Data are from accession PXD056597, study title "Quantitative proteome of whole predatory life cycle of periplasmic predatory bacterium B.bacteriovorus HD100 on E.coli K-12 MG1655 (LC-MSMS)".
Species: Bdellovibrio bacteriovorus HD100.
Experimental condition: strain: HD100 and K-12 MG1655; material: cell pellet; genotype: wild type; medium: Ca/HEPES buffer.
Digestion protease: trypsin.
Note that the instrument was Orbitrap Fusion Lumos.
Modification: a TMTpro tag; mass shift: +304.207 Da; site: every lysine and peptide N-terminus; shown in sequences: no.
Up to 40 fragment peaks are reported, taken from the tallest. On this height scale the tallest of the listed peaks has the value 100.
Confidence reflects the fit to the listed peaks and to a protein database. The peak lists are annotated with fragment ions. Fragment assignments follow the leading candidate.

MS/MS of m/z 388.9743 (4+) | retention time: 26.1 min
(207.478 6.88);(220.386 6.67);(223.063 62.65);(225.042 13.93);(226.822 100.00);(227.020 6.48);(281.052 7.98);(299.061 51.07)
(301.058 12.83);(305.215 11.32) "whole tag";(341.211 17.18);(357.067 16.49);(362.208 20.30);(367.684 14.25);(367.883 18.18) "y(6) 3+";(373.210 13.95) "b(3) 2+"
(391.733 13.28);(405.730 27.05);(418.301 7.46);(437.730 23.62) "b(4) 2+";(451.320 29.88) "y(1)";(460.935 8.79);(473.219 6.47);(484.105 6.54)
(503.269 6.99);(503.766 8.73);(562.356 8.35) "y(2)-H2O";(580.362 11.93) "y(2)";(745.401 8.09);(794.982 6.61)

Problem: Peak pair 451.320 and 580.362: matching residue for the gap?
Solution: That is a gap of 129.042, so it matches glutamate (E) (residue mass 129.043).

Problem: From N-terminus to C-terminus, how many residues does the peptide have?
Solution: The peptide has 7 residues.

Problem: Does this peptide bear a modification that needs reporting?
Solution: Yes, the peptide has oxidation on M1.

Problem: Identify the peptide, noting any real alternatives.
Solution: M(+15.99)RHEVEK
Conf.: confident, 99%

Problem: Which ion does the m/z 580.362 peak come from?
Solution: m/z 580.362, ion y(2), the last 2 residues (EK), charge 1+.

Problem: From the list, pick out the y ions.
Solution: y1, y2 and y6.

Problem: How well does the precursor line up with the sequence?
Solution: theoretical_mz=388.9745; error=-0.5 ppm.